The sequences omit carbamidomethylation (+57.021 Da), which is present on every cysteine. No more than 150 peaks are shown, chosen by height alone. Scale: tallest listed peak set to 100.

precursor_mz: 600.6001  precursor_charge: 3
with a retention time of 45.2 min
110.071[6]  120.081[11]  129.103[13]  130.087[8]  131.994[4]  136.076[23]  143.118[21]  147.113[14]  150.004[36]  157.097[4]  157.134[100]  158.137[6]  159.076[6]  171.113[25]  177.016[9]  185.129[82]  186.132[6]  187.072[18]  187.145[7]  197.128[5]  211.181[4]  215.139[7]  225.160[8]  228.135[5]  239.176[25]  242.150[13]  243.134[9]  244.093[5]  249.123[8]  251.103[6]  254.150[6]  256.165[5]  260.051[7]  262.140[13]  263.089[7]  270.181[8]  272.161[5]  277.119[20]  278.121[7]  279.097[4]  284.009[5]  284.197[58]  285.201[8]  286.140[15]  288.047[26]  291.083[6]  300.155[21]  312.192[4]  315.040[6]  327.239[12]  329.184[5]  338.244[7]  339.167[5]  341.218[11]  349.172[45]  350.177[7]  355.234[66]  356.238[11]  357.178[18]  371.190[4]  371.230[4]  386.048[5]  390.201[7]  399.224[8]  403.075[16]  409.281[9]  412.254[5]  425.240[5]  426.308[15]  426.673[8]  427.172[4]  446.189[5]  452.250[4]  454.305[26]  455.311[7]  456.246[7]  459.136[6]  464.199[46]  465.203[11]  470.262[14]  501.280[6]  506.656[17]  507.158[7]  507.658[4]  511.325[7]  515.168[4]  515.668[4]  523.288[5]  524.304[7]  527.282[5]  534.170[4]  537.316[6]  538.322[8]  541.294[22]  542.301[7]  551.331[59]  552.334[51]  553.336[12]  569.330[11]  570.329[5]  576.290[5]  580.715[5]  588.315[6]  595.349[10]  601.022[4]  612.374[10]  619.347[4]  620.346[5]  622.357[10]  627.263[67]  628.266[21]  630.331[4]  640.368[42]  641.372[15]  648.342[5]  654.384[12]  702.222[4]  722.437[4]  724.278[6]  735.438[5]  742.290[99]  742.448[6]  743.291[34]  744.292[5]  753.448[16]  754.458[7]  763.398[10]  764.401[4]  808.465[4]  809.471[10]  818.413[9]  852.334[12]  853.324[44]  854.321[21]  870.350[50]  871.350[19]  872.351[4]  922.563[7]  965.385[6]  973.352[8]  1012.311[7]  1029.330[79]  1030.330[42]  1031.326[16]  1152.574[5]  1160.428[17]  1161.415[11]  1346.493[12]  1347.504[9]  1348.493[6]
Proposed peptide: ALVSVGEICQDYDSDK via the M+1 peak, high
Modified residues: only the fixed ones | Chemical formula: C75H119N19O30S | Calculated mass: 1797.8091 Da | Bonds covered: 10 of 15 | Source protein: Copine-7 (CPNE7, Q9UBL6) | Residues: 416-431 | Protein's organism: Homo sapiens | Order not fixed by the main ion series: A1-L2, V5-C9
Fragment matches:
| m/z | ion |
|---|---|
| 147.113 | y1 +K |
| 262.140 | y2 +D |
| 349.172 | y3 +S |
| 464.199 | y4 +D |
| 627.263 | y5 +Y |
| 742.290 | y6 +D |
| 870.350 | y7 +Q |
| 185.129 | b2 +AL |
| 284.197 | b3 +V |
| 371.230 | b4 +S |
| 129.103 | y1-18 |
| 130.087 | y1-17 |
| 446.189 | y4-18 |
| 724.278 | y6-18 |
| 852.334 | y7-18 |
| 853.324 | y7-17 |
| 426.673 | y7-18(2+) |
| 157.134 | a2 |
| 286.140 | int VGE |
| 300.155 | int GEI |
| 399.224 | int VGEI |
| 136.076 | Y immonium |
| 158.137 | a2 M+1 |
| 186.132 | b2 M+1 |
| 285.201 | b3 M+1 |
| 350.177 | y3 M+1 |
| 427.172 | y7-18(2+) M+1 |
| 465.203 | y4 M+1 |
| 628.266 | y5 M+1 |
| 743.291 | y6 M+1 |
| 744.292 | y6 M+2 |
| 854.321 | y7-17 M+1 |
| 871.350 | y7 M+1 |
| 872.351 | y7 M+2 |

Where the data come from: The sample material stems from Homo sapiens. Enzyme: trypsin. Precursor fragmentation: HCD.